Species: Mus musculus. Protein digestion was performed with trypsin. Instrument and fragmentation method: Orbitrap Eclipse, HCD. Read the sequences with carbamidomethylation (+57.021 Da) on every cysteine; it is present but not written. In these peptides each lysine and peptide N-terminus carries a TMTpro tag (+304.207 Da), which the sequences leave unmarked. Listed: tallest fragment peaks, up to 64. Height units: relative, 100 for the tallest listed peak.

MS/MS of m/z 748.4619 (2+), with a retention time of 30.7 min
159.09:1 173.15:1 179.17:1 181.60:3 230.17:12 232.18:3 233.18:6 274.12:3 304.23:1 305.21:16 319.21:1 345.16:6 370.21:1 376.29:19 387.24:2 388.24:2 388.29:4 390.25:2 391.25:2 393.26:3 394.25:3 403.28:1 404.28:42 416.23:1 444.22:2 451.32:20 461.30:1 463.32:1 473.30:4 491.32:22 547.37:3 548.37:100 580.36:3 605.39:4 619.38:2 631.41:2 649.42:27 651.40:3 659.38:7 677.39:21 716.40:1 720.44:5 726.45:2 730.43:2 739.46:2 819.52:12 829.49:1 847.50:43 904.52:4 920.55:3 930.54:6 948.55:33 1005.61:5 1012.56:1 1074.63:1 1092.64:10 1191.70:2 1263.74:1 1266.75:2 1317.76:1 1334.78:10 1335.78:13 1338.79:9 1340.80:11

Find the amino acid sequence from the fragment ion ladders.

At charge 2+, a precursor m/z of 748.4619 gives a neutral mass of 1494.909 Da.

y ions read from the C-terminal end; the starting point is water plus a proton (19.018):
y1 451.32: +432.30 = K(+304.21)
y2 548.37: +97.05 = P
y3 649.42: +101.05 = T
y5 819.52: +170.10 = maybe A + V, or G + L/I; order not shown
y6 1005.61: +186.09 = W
y7 1092.64: +87.03 = S
The whole peptide (MH+) lies 403.28 above the last y ion, matching V with the terminal +304.21

b ions in order from the N-terminus, measured from a proton (1.007):
b1 404.28: +403.27 = V with the terminal +304.21
b2 491.32: +87.04 = S
b3 677.39: +186.07 = W
b5 847.50: +170.11 = maybe A + V, or G + L/I; order not shown
b6 948.55: +101.05 = T
Interval from the last b ion to the full peptide (MH+ less H2O): 529.36 = maybe K(+304.21) + P; order not shown

The steps fix VSW(170.11 Da)TPK, where a mass stands for residues that they leave open.

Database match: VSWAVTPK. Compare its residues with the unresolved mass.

AV weighs 170.106, for the gap of 170.11.
Peptide mass: 1494.906 Da (calculated).

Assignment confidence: high
Peak labels: y2 = 548.37, b5 = 847.50, b1 = 404.28, b6 = 948.55, y3 = 649.42, b2 = 491.32, b3 = 677.39, y1 = 451.32, a1 = 376.29, tag ion = 305.21, y5 = 819.52, y7 = 1092.64, b3-H2O = 659.38, b6-H2O = 930.54, int. SWA = 345.16, y6 = 1005.61, b2-H2O = 473.30, a6 = 920.55, int. SW = 274.12, y3-H2O = 631.41, precursor-H2O++ = 739.46, int. SWAV = 444.22, b4-H2O = 730.43, a2 = 463.32, y7-H2O = 1074.63, b5-H2O = 829.49, immonium W = 159.09